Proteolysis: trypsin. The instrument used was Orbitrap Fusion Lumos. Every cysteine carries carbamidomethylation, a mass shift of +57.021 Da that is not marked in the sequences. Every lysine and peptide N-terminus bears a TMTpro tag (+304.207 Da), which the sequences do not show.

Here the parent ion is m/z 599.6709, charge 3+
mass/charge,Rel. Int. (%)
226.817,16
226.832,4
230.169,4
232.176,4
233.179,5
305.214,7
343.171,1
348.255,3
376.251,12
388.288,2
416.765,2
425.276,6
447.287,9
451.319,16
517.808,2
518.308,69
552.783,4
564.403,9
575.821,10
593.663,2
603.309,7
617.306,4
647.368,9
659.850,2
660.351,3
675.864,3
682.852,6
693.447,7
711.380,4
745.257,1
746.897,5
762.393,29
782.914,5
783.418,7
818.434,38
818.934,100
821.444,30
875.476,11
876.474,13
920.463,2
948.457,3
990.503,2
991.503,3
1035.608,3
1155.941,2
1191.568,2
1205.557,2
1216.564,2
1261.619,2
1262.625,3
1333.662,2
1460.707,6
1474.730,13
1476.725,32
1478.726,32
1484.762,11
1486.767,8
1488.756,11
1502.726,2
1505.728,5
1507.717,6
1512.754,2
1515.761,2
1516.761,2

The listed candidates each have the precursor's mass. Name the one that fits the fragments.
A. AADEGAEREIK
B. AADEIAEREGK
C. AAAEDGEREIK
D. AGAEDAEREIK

C
How many b and y ions does each candidate match? 11 for A, 6 for B, 16 for C and 9 for D.

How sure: high
Peak labels: 518.308: y6^2+, 762.393: b5, 451.319: y1, 376.251: b1, 575.821: y7^2+, 647.368: b4, 447.287: b2, 564.403: y2, 305.214: intact tag, 693.447: y3, 425.276: y4^2+, 711.380: y10^2+, 552.783: b8^2+, 617.306: b9^2+, 948.457: b7, 1035.608: y6, 675.864: y9^2+, 348.255: a1, 1216.564: b9-NH3, 416.765: y4-NH3^2+, 593.663: precursor-H2O^3+, 920.463: a7, 343.171: internal-GER